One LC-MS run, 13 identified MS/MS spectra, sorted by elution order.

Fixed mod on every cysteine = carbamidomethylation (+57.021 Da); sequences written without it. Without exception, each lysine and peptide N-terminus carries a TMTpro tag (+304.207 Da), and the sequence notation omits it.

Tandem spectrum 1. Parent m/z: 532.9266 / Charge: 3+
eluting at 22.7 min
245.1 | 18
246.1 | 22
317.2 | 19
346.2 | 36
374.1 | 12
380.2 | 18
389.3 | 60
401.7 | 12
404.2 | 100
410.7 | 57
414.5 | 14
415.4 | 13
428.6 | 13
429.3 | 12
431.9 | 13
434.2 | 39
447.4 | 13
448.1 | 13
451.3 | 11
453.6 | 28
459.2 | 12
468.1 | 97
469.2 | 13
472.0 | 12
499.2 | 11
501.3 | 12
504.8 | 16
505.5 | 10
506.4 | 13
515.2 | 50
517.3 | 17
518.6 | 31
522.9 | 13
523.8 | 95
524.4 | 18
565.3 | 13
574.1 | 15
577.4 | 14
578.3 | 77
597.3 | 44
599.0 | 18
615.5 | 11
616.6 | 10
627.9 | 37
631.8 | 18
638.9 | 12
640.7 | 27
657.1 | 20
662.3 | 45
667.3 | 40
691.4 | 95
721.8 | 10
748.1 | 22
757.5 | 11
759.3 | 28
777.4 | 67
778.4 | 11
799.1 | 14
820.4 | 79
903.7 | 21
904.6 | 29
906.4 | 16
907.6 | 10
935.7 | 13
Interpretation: ASDLEDEESAAR
How sure: confident, 99%
Mods: only the fixed ones
Explained peaks: 404.2 y4, 468.1 b6²⁺, 691.4 b4, 523.8 b7-H2O²⁺, 820.4 b5, 578.3 b3, 777.4 y7, 389.3 y7²⁺, 662.3 y6, 597.3 b8²⁺, 667.3 b10-H2O²⁺, 453.6 y8²⁺, 640.7 b9²⁺, 246.1 y2, 317.2 y3, 631.8 b9-H2O²⁺, 906.4 y8, 778.4 y7 M+1, 907.6 y8 M+1

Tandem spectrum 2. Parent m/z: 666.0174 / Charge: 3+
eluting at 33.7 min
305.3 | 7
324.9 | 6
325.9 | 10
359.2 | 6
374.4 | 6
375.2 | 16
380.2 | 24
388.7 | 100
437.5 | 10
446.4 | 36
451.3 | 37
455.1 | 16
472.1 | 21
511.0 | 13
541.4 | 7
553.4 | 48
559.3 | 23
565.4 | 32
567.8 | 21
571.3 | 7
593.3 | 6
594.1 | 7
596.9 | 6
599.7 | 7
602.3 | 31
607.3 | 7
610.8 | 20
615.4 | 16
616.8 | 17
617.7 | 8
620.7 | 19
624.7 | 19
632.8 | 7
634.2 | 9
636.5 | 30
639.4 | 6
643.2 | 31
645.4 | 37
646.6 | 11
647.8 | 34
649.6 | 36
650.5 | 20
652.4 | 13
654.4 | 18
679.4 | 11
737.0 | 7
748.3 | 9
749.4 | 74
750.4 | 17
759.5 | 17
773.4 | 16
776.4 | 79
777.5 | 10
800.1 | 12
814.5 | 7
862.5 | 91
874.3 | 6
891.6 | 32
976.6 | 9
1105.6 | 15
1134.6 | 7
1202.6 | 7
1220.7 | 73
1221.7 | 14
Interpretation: CNAVINEDPNNK
How sure: confident, 99%
Mods: only the fixed ones
Explained peaks: 388.7 y4²⁺, 862.5 b5, 776.4 y4, 749.4 b4, 1220.7 b8, 553.4 b7²⁺, 451.3 y1, 446.4 y5²⁺, 891.6 y5, 565.4 y2, 559.3 y7-NH3²⁺ or y7-H2O²⁺, 567.8 y7²⁺, 610.8 b8²⁺, 624.7 y8²⁺, 750.4 b4 M+1, 759.5 y4-NH3, 773.4 b11²⁺, 375.2 b4²⁺, 615.4 y8-H2O²⁺, 1105.6 b7, 1221.7 b8 M+1, 511.0 y6²⁺, 679.4 y3, 777.5 y4 M+1, 325.9 b3²⁺, 976.6 b6, 1134.6 y7, 1202.6 b8-H2O

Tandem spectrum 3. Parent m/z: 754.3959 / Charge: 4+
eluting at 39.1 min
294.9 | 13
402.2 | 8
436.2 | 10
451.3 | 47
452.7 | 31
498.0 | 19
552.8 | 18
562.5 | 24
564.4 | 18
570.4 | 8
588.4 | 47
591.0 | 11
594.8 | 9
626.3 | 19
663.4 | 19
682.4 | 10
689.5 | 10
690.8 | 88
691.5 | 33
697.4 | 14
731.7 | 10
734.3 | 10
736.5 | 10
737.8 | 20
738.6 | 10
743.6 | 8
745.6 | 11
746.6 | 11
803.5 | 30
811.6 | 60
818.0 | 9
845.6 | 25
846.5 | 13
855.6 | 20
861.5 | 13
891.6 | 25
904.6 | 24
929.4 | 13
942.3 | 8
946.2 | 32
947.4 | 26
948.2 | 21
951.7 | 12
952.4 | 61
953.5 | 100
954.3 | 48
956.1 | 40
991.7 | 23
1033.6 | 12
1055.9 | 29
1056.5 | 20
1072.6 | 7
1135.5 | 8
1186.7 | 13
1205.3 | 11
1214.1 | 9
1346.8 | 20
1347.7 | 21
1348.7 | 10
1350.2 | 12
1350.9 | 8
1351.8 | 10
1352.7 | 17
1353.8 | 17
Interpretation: KQEEGAEIQCEAETGGTHK
How sure: confident, 99%
Mods: only the fixed ones
Explained peaks: 690.8 b7²⁺, 811.6 b9²⁺, 588.4 y2, 451.3 y1, 956.1 b11²⁺, 946.2 y15²⁺, 452.7 y6²⁺, 803.5 y5, 891.6 b10²⁺, 562.5 b4²⁺, 904.6 y6, 991.7 b12²⁺, 1056.5 b13²⁺, 498.0 b3²⁺, 697.4 y10²⁺, 294.9 y2²⁺, 1033.6 y7, 591.0 b5²⁺, 1205.3 b17-H2O²⁺, 746.6 y4, 689.5 y3, 818.0 y12²⁺, 1214.1 b17²⁺, 570.4 y2-H2O, 1135.5 b15²⁺

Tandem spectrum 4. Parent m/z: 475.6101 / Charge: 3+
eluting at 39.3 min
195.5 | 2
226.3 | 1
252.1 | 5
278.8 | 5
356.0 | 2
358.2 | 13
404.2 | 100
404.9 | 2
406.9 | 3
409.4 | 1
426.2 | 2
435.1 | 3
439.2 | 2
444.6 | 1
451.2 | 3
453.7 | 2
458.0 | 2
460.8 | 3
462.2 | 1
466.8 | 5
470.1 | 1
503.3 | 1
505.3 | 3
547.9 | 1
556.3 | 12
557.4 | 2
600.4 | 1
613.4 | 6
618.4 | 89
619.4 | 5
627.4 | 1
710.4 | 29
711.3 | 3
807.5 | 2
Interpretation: AELPPGPGAVGR
How sure: fairly confident, 90%
Mods: only the fixed ones
Explained peaks: 404.2 y9²⁺, 618.4 b3, 710.4 y8, 358.2 b4²⁺, 556.3 y6, 613.4 y7, 278.8 y6²⁺, 619.4 b3 M+1, 711.3 y8 M+1, 460.8 y10²⁺, 505.3 b2, 557.4 y6 M+1

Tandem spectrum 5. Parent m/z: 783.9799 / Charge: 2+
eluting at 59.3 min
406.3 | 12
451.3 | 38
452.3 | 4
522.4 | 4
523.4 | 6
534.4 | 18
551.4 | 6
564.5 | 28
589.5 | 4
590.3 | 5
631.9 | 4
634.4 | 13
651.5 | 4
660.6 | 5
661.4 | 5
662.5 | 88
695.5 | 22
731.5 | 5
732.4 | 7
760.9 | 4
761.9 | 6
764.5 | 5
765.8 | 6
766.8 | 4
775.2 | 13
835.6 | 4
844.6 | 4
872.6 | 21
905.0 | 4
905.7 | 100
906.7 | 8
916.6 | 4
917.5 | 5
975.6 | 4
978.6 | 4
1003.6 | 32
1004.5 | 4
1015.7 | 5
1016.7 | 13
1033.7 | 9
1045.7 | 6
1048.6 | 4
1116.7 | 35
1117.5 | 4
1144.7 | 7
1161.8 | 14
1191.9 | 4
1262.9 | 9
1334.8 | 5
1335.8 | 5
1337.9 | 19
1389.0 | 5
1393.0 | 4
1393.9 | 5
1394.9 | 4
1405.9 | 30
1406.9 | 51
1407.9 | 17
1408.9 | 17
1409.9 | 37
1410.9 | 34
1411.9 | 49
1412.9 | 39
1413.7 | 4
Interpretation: TQQPLMLK
How sure: confident, 99%
Mods: only the fixed ones
Explained peaks: 905.7 y5, 662.5 b3, 451.3 y1, 1116.7 b7, 1003.6 b6, 564.5 y2, 695.5 y3, 872.6 b5, 534.4 b2, 1161.8 y7, 1016.7 y6-NH3, 634.4 a3, 775.2 precursor-H2O²⁺, 406.3 b1, 1033.7 y6, 906.7 y5 M+1, 1144.7 y7-NH3, 1015.7 y6-H2O, 731.5 a4, 452.3 y1 M+1, 1117.5 b7 M+1, 844.6 a5, 975.6 a6, 1004.5 b6 M+1

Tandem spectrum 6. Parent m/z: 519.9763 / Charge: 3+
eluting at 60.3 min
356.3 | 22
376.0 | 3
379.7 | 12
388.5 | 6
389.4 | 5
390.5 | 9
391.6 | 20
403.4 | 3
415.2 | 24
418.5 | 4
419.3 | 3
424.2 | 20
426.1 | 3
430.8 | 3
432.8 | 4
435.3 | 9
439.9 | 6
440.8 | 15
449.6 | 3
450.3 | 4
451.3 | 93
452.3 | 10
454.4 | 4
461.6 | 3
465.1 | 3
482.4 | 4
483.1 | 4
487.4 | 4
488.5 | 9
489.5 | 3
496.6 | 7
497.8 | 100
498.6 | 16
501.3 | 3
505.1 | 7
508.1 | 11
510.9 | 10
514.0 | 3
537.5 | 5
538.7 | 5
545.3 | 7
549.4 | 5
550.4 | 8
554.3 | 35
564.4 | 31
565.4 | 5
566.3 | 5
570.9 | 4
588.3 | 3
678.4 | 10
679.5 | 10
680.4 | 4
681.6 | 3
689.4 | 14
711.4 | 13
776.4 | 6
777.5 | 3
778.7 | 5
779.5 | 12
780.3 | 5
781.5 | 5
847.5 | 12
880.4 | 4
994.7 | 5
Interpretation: AAEISAM[Oxidation]LK
How sure: confident, 99%
Mods: oxidation on M7
Explained peaks: 497.8 b7²⁺, 451.3 y1, 554.3 b8²⁺, 564.4 y2, 415.2 b6-H2O²⁺, 356.3 y3²⁺, 391.6 y4²⁺, 424.2 b6²⁺, 689.4 b4, 711.4 y3, 379.7 b5-H2O²⁺, 847.5 b6, 452.3 y1 M+1, 435.3 y5²⁺, 776.4 b5, 565.4 y2 M+1, 777.5 b5 M+1

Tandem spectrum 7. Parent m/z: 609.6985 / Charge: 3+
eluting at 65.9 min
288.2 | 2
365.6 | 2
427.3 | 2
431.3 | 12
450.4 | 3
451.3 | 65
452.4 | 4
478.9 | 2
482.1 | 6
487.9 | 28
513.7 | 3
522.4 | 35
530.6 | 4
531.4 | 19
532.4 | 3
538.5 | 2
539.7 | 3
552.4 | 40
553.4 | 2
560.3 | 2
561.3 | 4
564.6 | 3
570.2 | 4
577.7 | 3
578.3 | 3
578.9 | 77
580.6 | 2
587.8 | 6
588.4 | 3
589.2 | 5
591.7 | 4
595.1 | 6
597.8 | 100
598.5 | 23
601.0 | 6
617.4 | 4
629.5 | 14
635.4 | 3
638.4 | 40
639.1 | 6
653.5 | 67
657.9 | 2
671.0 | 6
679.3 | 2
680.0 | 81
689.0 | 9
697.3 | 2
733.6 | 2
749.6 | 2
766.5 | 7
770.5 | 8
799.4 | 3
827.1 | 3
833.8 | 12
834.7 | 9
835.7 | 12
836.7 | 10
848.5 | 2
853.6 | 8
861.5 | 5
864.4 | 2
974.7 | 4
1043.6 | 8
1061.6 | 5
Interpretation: NISNQLSITTK
How sure: confident, 99%
Mods: only the fixed ones
Explained peaks: 680.0 b10-H2O²⁺, 578.9 b8-H2O²⁺, 653.5 y3, 451.3 y1, 638.4 b9²⁺, 552.4 y2, 522.4 b7-H2O²⁺, 487.9 b6²⁺, 531.4 b7²⁺, 629.5 b9-H2O²⁺, 431.3 b5²⁺, 689.0 b10²⁺, 1043.6 b7-H2O, 853.6 y5, 766.5 y4, 861.5 b5, 1061.6 b7, 974.7 b6, 452.4 y1 M+1, 635.4 y3-H2O, 427.3 y5²⁺, 553.4 y2 M+1

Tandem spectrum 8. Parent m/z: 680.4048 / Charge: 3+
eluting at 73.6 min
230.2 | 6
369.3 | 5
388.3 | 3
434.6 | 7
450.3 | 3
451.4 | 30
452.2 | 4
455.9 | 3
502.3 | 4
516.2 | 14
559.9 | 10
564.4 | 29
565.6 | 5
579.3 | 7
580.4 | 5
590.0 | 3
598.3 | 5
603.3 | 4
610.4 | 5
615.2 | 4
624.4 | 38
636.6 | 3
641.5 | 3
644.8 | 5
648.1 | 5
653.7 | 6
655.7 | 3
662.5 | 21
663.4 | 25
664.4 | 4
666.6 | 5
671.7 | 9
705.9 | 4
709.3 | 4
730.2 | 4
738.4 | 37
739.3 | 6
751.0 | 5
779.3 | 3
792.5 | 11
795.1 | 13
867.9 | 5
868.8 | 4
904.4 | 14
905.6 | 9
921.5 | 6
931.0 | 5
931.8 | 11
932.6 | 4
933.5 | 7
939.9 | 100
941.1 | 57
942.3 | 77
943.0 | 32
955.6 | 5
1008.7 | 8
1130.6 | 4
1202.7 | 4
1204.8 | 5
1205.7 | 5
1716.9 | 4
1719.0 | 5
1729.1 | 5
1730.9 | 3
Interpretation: KMYSEIDIK
How sure: confident, 99%
Mods: only the fixed ones
Explained peaks: 624.4 b5²⁺, 738.4 b7²⁺, 451.4 y1, 564.4 y2, 662.5 y3-NH3, 516.2 b3²⁺, 795.1 b8²⁺, 792.5 y4, 559.9 b4²⁺, 1008.7 y6, 921.5 y5, 369.3 b1²⁺, 452.2 y1 M+1

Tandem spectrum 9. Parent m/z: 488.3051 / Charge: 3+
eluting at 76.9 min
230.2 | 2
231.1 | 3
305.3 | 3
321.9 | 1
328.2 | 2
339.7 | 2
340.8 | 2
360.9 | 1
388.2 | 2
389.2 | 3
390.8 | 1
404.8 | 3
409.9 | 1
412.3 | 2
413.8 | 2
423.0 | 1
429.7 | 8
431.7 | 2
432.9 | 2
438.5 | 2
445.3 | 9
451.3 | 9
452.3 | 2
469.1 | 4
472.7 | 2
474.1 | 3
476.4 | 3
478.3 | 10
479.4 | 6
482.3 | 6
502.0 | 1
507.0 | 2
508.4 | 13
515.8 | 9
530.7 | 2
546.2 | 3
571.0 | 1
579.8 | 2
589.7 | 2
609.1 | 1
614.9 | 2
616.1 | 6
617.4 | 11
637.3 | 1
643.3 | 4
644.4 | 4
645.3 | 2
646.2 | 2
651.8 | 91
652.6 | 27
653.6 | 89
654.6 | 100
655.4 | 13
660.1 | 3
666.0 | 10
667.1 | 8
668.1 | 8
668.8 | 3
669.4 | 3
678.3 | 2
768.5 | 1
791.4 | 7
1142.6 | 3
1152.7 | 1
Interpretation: RFSLFGK
How sure: fairly confident, 85%
Mods: only the fixed ones
Explained peaks: 508.4 y2, 478.3 b5²⁺, 451.3 y1, 404.8 b4²⁺, 231.1 b1²⁺, 678.3 b3-NH3, 328.2 y3²⁺, 507.0 b6²⁺, 452.3 y1 M+1

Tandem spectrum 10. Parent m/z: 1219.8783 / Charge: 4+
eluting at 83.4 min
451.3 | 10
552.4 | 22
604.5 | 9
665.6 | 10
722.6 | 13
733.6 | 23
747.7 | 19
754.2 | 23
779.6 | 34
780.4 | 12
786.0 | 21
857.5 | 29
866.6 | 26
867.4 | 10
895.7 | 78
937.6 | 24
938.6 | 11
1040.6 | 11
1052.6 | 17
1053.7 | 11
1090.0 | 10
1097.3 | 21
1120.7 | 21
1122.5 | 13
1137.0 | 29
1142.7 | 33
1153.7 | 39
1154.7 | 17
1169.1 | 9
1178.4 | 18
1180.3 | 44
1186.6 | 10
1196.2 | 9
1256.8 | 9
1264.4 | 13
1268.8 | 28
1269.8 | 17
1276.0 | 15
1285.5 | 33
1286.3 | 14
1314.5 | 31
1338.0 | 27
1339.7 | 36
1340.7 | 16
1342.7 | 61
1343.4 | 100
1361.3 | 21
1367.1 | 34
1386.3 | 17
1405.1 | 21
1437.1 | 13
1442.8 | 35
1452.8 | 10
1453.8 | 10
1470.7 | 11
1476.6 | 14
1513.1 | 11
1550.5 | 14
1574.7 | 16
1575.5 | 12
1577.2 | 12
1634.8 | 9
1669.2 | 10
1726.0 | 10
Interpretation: SLVEPKEDEKGDDVDDPENQNSALADTDASGGLTK
How sure: confident, 99%
Mods: only the fixed ones
Explained peaks: 1342.7 b16²⁺, 1180.3 b24³⁺, 1153.7 y9, 1339.7 y11, 1442.8 b33³⁺, 779.6 y5, 1367.1 b30³⁺, 1285.5 b15²⁺, 1314.5 b28³⁺, 1268.8 y10, 1338.0 b29³⁺, 866.6 y6, 937.6 y7, 754.2 b8²⁺, 733.6 b4, 552.4 y2, 1097.3 y19²⁺, 1120.7 b12²⁺, 1405.1 y25²⁺ or b32³⁺, 1178.4 b13²⁺, 1052.6 y8, 1269.8 y10 M+1, 1340.7 y11 M+1, 722.6 y4, 1577.2 b20²⁺, 780.4 y5 M+1, 1513.1 b19²⁺, 938.6 y7 M+1, 1053.7 y8 M+1, 1452.8 y12, 1453.8 y12 M+1, 867.4 y6 M+1, 451.3 y1, 665.6 y3, 604.5 b3

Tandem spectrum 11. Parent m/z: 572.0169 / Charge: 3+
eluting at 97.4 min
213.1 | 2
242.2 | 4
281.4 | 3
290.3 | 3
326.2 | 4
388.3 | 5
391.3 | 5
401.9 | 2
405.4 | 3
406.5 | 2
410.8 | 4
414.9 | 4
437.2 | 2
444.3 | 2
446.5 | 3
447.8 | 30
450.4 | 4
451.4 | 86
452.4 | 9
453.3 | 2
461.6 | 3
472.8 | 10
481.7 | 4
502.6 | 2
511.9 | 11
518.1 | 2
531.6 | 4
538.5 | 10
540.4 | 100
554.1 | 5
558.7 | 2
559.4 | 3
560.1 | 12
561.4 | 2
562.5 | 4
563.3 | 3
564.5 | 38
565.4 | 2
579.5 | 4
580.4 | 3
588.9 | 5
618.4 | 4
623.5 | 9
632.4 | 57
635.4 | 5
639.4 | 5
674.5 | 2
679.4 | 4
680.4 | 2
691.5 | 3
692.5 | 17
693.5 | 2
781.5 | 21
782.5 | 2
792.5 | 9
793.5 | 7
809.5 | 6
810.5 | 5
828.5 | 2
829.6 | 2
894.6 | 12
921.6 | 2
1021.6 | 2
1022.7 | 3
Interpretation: AEIYLQGALK
How sure: confident, 99%
Mods: only the fixed ones
Explained peaks: 540.4 b7²⁺, 451.4 y1, 632.4 b9²⁺, 564.5 y2, 447.8 b5²⁺, 781.5 b4, 692.5 y4, 894.6 b5, 511.9 b6²⁺, 452.4 y1 M+1, 623.5 b9-H2O²⁺, 635.4 y3, 410.8 y5²⁺, 1022.7 b6, 693.5 y4 M+1, 565.4 y2 M+1, 782.5 b4 M+1

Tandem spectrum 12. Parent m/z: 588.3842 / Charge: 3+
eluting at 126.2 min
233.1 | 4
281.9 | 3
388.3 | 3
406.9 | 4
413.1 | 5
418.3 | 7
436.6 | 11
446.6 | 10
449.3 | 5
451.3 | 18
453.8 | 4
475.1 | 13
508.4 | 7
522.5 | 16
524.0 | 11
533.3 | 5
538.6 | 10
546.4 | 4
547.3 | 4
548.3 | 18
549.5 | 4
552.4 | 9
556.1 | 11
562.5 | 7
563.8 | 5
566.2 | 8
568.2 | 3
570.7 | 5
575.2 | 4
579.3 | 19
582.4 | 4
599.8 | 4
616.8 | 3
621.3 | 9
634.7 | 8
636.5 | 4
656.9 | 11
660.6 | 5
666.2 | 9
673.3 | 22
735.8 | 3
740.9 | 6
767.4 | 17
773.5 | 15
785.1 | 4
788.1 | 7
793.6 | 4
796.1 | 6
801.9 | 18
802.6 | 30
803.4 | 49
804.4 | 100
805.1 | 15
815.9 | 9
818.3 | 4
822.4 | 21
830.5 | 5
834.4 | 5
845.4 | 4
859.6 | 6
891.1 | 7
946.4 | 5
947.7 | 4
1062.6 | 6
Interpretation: ILEIVGNIRK
How sure: fairly confident, 90%
Mods: only the fixed ones
Explained peaks: 673.3 y9²⁺, 579.3 b8²⁺, 451.3 y1, 522.5 b7²⁺, 773.5 b4, 436.6 b5²⁺, 656.9 b9²⁺, 446.6 y5²⁺, 552.4 y7²⁺, 418.3 b1, 660.6 b3, 616.8 y8²⁺

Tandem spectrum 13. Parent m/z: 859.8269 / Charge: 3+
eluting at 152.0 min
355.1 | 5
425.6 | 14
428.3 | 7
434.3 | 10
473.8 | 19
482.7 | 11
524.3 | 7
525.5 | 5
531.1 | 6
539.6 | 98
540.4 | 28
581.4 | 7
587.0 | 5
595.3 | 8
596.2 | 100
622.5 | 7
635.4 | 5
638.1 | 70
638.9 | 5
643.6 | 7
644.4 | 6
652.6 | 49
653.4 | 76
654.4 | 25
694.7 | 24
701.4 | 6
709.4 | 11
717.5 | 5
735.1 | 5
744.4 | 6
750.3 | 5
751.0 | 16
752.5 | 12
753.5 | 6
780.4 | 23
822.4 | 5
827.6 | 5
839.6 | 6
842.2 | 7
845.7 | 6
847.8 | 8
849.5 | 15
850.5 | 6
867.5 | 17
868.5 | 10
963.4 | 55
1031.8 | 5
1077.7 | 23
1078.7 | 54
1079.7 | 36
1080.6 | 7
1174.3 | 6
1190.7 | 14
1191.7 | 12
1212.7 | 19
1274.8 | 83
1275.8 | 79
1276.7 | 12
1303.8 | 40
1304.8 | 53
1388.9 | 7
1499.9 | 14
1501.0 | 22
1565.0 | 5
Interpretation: EFQASPLLLPVPTQVPQPVGR
How sure: confident, 99%
Mods: only the fixed ones
Explained peaks: 596.2 b8²⁺, 539.6 y10²⁺ or b7²⁺, 1274.8 y12, 1275.8 y12 M+1, 653.4 y6, 638.1 y12²⁺, 963.4 b15²⁺, 1078.7 y10, 652.6 b9²⁺, 1303.8 b9, 1079.7 y10 M+1, 654.4 y6 M+1, 694.7 y13²⁺, 780.4 b4, 1077.7 b7, 1501.0 y14, 867.5 b5, 849.5 b5-H2O or b13²⁺, 1190.7 b8, 1499.9 b11, 752.5 y7, 1191.7 b8 M+1, 709.4 b3, 868.5 b5 M+1, 434.3 b1, 581.4 b2, 428.3 y4, 753.5 y7 M+1, 839.6 a5, 635.4 y6-H2O

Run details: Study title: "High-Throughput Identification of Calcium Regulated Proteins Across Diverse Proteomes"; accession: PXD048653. Sample species: Homo sapiens. HEK293T lysate mixed with EGTA, CaCl2, MgCl2 or both, heated 42-62 °C, soluble fraction collected; reduced, alkylated, SP3 cleanup, LysC/trypsin digestion, TMTpro labelling, fractionation; Orbitrap Eclipse LC-MS/MS. Conditions of this sample: strain: HEK293T; material: cell lysate, soluble fraction after heating; treatment: thermal gradient 42-62 °C (PISA); fraction: 2. Digestion: trypsin. Note that the data were acquired on Orbitrap Eclipse with CID fragmentation. Fragment masses are of low resolution, good to about 0.5 m/z.